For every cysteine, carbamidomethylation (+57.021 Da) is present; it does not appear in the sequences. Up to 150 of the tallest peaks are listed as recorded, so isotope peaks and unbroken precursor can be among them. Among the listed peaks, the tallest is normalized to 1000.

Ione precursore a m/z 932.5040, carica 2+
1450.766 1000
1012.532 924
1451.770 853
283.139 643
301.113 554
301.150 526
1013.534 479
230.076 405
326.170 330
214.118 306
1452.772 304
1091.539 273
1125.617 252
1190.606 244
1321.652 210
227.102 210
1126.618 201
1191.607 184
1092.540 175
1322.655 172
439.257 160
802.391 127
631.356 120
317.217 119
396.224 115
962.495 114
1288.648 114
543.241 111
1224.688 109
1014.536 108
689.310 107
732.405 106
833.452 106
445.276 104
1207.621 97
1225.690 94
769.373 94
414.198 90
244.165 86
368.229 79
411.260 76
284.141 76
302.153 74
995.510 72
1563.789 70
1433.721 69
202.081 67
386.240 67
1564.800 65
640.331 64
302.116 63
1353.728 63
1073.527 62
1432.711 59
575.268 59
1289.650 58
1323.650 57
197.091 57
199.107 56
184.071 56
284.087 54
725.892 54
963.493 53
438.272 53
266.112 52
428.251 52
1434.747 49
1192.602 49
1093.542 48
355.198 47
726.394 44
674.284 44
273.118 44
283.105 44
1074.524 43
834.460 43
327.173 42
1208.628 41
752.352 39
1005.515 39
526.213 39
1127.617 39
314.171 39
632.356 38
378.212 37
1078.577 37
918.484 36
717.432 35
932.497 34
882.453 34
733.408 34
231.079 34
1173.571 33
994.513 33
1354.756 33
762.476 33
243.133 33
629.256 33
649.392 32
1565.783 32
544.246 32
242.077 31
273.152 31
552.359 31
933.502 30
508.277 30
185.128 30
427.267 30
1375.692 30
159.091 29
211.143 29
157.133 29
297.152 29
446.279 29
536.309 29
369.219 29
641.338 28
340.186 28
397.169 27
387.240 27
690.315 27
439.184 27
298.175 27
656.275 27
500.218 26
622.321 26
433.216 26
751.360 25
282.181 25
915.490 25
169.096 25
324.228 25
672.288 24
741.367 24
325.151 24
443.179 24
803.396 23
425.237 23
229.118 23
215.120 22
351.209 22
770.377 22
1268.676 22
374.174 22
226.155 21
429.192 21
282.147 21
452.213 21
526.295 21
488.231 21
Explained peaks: int. NS-H2O at 184.071, b2-NH3+ at 197.091, int. PE-CO at 199.107, int. NS at 202.081, int. LP at 211.143, b2+ at 214.118, b2+ 13C at 215.120, y2-H2O+ at 226.155, int. PE at 227.102, int. EV at 229.118, y2+ at 244.165, a3+ at 273.152, b3-H2O+ at 283.139, b3-H2O+ 13C at 284.141, int. SLP at 298.175, b3+ at 301.150, b3+ 13C at 302.153, int. LPI at 324.228, int. PEV at 326.170, int. PEV 13C at 327.173, int. LPE at 340.186, y3-H2O+ at 355.198, b4-H2O+ at 396.224, int. ILNS at 428.251, int. PILN at 438.272, int. LPEV at 439.257, y4+ at 488.231, int. PEVLP at 536.309, y5+ at 575.268, b6-H2O+ at 622.321, b6+ at 640.331, b6+ 13C at 641.338, int. PEVLPI at 649.392, y6-NH3+ at 672.288, y6+ at 689.310, y6+ 13C at 690.315, y13++ at 725.892, y13++ 13C at 726.394, y7+ at 802.391, y7+ 13C at 803.396, y8+ at 915.490, y9-H2O+ at 994.513, y9-NH3+ at 995.510, y9+ at 1012.532, y9+ 13C at 1013.534, y9+ 13C2 at 1014.536, y10+ at 1125.617, y10+ 13C at 1126.618, y10+ 13C2 at 1127.617, y11+ at 1224.688, y11+ 13C at 1225.690, y12+ at 1353.728, y13+ at 1450.766, y13+ 13C at 1451.770, y13+ 13C2 at 1452.772
Candidates:
- VNSLPEVLPILNSDEPK (0.99)
Modified residues: none
Matched intensity: 57%
Backbone bonds with an ion: 13 of 16
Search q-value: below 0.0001
From protein: Integrin alpha-6 (ITGA6, P23229)
Residues: 636-652
Precursor neutral mass: 1862.993 Da
Residues the ladder does not order: V1-N2, D14-E15, P16-K17
Apparently also in the isolation window: NDALEMVEETTWQGLK/2 at m/z 932.44, with b2+ at 230.076, b3+ at 301.113, y3+ at 317.217, b4+ at 414.198, y4+ at 445.276, b5+ at 543.241, y5+ at 631.356, b6+ at 674.284, y6+ at 732.405, y7+ at 833.452, y8+ at 962.495, y9+ at 1091.539, y10+ at 1190.606, y11+ at 1321.652

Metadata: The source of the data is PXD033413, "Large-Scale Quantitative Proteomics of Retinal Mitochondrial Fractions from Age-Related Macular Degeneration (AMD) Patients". Material from Homo sapiens was analysed. Sample conditions: material: retinal pigment epithelium, organelle-enriched fraction; clinical group: no AMD (Minnesota Grading System stage 1). Proteins were digested with trypsin. Mass spectrometer used: Orbitrap Fusion Lumos.